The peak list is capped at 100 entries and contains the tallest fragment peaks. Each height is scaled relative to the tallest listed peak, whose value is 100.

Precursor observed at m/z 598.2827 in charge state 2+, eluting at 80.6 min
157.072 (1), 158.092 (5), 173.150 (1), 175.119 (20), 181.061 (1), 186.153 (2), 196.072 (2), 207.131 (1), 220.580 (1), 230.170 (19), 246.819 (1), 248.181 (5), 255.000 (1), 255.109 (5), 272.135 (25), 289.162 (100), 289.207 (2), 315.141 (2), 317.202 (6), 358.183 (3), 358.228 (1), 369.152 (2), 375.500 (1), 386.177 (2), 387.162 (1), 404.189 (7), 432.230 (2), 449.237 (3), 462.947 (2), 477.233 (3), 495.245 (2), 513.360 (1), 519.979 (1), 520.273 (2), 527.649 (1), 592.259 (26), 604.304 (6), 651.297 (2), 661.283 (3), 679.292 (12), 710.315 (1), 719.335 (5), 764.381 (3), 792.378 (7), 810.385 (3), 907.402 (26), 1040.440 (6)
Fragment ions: 158.092 = y1-NH3, 175.119 = y1, 230.170 = tag ion, 272.135 = y2-NH3, 289.162 = y2, 289.207 = a1, 317.202 = b1, 386.177 = y3-H2O, 387.162 = y3-NH3, 404.189 = y3, 449.237 = a2, 477.233 = b2, 592.259 = b3, 604.304 = y5, 651.297 = a4, 661.283 = b4-H2O, 679.292 = b4, 719.335 = y6, 764.381 = a5, 792.378 = b5, 907.402 = b6
First choice: (+229.16)-SC(+57.02)DSLN(+0.98)NR (99%)
Elemental formula: C43[13C]4H79N14[15N]O19S
Calculated mass: 1194.5502 Da
Precursor error: +0.5 ppm
Matched intensity: 84%
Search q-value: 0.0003
Source protein: Thrombospondin-1 (THBS1, P07996)
Residues: 405-412
Organism: Homo sapiens
Neutral mass: 1194.551 Da
Order taken from the database: none

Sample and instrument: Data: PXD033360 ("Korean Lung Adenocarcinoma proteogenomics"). Organism of origin: Homo sapiens. Conditions of this sample: material: lung tissue; clinical group: never-smoker lung adenocarcinoma without EGFR or ALK alteration; extract: tryptic peptides, high-pH reversed-phase fraction, global proteome; fraction: 7. Enzymatic digestion was performed using trypsin. The mass spectrometer used was Q Exactive, with HCD as the fragmentation method.